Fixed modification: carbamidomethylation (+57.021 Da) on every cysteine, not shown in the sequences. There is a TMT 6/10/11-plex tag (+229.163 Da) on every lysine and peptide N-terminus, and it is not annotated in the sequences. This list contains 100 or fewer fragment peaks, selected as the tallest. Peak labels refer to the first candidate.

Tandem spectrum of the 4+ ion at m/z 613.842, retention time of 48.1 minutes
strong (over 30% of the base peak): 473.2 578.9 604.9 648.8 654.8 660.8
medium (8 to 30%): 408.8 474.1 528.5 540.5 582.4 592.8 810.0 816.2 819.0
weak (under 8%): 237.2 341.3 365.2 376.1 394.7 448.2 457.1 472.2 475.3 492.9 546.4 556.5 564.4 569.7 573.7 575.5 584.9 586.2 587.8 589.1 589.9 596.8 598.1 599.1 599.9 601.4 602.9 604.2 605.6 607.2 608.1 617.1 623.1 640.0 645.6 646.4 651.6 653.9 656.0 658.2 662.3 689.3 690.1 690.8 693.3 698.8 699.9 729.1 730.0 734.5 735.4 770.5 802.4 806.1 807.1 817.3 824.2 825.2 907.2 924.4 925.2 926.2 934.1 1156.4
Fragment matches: b8++ (408.8), y2 (473.2), y2 isotope (474.1), b11++ (528.5), b12++ (578.9), b5 (601.4), y11-H2O++ (640.0), y11++ (648.8), y15-H2O++ (810.0), b8 (816.2), b8 isotope (817.3), y15++ (819.0), b20-H2O++ (925.2), b20++ (934.1)
Candidate: AASAAGASPAATPAAPESGTIPK, probability 99%
Elemental formula: C101[13C]8H180N26[15N]2O35
Bonds covered: 6 of 22
Source protein: Alkyldihydroxyacetonephosphate synthase, peroxisomal (Agps, Q8C0I1)
Residues: 50-72

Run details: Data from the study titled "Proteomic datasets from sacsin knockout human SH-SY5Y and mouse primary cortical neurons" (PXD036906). The sample under study is from Mus musculus. The protease here was trypsin. Note that fragmentation was by CID. Fragments were measured at unit resolution, so match them within 0.5 m/z.